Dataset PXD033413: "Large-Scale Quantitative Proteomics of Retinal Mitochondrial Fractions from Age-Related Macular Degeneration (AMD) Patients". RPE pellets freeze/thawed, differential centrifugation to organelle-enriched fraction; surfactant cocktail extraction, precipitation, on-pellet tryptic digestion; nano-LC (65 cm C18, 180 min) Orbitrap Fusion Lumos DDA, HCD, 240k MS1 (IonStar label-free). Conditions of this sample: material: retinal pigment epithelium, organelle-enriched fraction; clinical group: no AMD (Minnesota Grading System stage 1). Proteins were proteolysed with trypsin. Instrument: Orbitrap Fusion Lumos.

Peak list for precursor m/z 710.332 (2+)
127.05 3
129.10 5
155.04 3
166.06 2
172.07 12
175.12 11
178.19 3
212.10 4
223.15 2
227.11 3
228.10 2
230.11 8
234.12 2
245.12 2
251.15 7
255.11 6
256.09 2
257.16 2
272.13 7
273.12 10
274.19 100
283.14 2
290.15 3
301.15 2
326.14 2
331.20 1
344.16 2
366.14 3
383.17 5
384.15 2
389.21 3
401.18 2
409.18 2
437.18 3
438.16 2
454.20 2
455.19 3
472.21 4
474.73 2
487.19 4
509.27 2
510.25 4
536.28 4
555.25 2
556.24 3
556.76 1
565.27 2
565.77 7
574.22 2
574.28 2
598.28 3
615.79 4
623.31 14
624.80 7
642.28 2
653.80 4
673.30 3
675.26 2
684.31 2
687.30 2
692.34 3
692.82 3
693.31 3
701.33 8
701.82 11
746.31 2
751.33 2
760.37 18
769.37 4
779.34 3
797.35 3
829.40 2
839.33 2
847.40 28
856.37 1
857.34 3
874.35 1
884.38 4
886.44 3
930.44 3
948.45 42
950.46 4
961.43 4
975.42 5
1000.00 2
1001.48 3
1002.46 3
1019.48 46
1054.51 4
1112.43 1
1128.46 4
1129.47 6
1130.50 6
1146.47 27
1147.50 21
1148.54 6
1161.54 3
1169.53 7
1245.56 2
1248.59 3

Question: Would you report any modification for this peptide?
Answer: None.

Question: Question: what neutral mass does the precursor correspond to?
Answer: 1418.649 Da, where the mass equals 2 times (m/z − 1.00728).

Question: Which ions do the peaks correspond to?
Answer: 274.19 [y2] | 1019.48 [y9] | 948.45 [y8] | 847.40 [y7] | 1146.47 [b11] | 760.37 [y6] | 623.31 [y5] | 172.07 [b2] | 701.82 [parent-NH3++] | 175.12 [y1] | 273.12 [b3] | 701.33 [parent-H2O++] | 230.11 [TQ internal] | 565.77 [y10-NH3++] | 624.80 [y11++] | 255.11 [b3-H2O] | 1130.50 [y10-NH3] | 383.17 [b4-H2O] | 472.21 [b5] | 1128.46 [b11-H2O] | 487.19 [HSFD internal] | 212.10 [TQ-H2O internal] | 510.25 [y9++] | 615.79 [y11-H2O++] | 884.38 [b9] | 536.28 [y4] | 455.19 [b5-NH3] | 155.04 [b2-NH3] | 797.35 [b8] | 779.34 [b8-H2O] | 389.21 [y3] | 1248.59 [y11] | 930.44 [y8-H2O] | 673.30 [y12-NH3++] | 1001.48 [y9-H2O] | 556.24 [b6-NH3] | 1002.46 [y9-NH3] | 454.20 [b5-H2O] | 257.16 [y2-NH3] | 384.15 [b4-NH3] | 326.14 [TSH internal] | 301.15 [TQA internal] | 565.27 [y10-H2O++] | 344.16 [NTQ internal] | 474.73 [y8++] | 401.18 [b4] | 555.25 [b6-H2O] | 574.28 [y10++] | 256.09 [b3-NH3] | 245.12 [a3] | 283.14 [TQA-H2O internal] | 642.28 [b7-H2O]

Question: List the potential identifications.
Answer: GNTQATSHSFDVR 0.99

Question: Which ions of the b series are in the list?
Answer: b2, b3, b4, b5, b8, b9 and b11.

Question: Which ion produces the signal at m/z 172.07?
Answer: m/z 172.07 is identified as b2, representing the first 2 residues (GN), charge 1+.

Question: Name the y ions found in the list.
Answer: y1, y2, y3, y4, y5, y6, y7, y8, y9, y10 and y11.